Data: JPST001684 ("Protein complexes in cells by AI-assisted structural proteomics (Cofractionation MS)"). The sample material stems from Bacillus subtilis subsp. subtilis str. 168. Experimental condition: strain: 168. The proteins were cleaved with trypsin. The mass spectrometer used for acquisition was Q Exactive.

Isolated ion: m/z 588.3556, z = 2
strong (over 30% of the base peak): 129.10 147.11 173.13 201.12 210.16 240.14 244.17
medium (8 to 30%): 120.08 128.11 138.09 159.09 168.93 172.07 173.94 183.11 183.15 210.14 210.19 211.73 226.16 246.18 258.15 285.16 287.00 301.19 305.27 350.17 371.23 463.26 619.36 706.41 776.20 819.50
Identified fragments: y_1 (147.11), y_2 (244.17), y_6 (706.41), y_7 (819.50), b_2 (201.12), b_3 (258.15), y_1-H2O (129.10), y_2-H2O (226.16), b_2-H2O (183.11), b_3-H2O (240.14), a_2 (173.13), internal SYV (350.17), internal TGVL (371.23), internal VLSY (463.26)
Best hit: VTGVLSYVIPK [0.99]
Mods: none
Calculated mass: 1174.6962 Da
Mass error: +0.4 ppm
Matched intensity: 63%
Cleavages seen: 6 of 10
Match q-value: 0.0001
Protein match: Uncharacterized lipoprotein YjhA (yjhA, O34725)
Location: 166-176
Residues whose order the peaks leave open: V1-T2, S6-I9